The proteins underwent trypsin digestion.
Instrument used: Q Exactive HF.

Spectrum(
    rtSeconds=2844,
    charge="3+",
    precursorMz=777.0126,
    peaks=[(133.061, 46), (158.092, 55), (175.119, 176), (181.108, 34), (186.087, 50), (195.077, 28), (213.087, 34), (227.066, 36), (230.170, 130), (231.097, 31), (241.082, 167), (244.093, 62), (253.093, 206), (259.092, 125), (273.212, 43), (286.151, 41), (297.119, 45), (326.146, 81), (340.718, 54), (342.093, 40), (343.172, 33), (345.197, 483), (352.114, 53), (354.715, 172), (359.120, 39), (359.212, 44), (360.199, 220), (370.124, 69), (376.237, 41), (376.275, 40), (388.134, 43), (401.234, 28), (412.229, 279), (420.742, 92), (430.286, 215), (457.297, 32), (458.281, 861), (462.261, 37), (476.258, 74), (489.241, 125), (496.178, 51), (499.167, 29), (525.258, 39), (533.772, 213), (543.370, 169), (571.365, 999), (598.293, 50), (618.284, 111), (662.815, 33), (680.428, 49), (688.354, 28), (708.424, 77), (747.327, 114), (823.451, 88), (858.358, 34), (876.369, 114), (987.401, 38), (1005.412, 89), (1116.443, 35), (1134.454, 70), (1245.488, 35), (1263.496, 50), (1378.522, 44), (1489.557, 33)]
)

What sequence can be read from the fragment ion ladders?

The precursor ion (m/z 777.0126, charge 3+) has a neutral mass of 2328.016 Da.

y ions, from the C-terminus, starting at water plus a proton (19.018):
y1 175.119: +156.101 = R
y3 360.199: +185.080 = perhaps A + N, or G + Q (order unknown)
y4 489.241: +129.042 = E
y5 618.284: +129.043 = E
y6 747.327: +129.043 = E
y7 876.369: +129.042 = E
y8 1005.412: +129.043 = E
y9 1134.454: +129.042 = E
y10 1263.496: +129.042 = E
y11 1378.522: +115.026 = D
MH+ exceeds the last y ion by 950.50, corresponding to residues left unassigned

Reading the b ions from the N-terminus, with a proton (1.007) as the start:
b1 345.197: +344.190 = D with the terminal +229.16
b2 458.281: +113.084 = L/I
b3 571.365: +113.084 = L/I
b4 708.424: +137.059 = H
b5 823.451: +115.027 = D

Given the precursor mass, the b ion at 823.451 and the y ion at 1378.522 break bonds that are 128.06 apart: Q

So far the sequence reads [TMT6plex]-DLLHDQDEEEEEEE(185.080 Da)R, with masses in place of the unread parts. L stands for leucine or isoleucine, which have the same mass.

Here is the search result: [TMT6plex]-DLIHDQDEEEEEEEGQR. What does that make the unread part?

- GQ: calculated 185.080, observed 185.080
Total: 2328.019 Da calculated, 2328.016 Da from the precursor.

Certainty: secure
What each peak is:
m/z 571.365: b3
m/z 458.281: b2
m/z 345.197: b1
m/z 412.229: b5²⁺
m/z 360.199: y3
m/z 430.286: a2
m/z 533.772: b7²⁺
m/z 253.093: int HD
m/z 175.119: y1
m/z 354.715: b4²⁺
m/z 543.370: a3
m/z 241.082: int EE-H2O
m/z 230.170: tag ion
m/z 259.092: int EE
m/z 489.241: y4
m/z 876.369: y7
m/z 747.327: y6
m/z 618.284: y5
m/z 1005.412: y8
m/z 823.451: b5
m/z 708.424: b4
m/z 476.258: b6²⁺
m/z 1134.454: y9
m/z 370.124: int EEE-H2O
m/z 244.093: int DQ
m/z 158.092: y1-NH3
m/z 496.178: int HDQD
m/z 186.087: int GQ
m/z 1263.496: y10
m/z 598.293: b8²⁺
m/z 680.428: a4
m/z 1378.522: y11
m/z 388.134: int EEE
m/z 286.151: y2-NH3
m/z 359.120: int DQD
m/z 525.258: b7-NH3²⁺
m/z 987.401: y8-H2O
m/z 1116.443: y9-H2O
m/z 1245.488: y10-H2O
m/z 858.358: y7-H2O
m/z 1489.557: y12-NH3
m/z 662.815: b9²⁺
m/z 343.172: y3-NH3
m/z 231.097: int EE-CO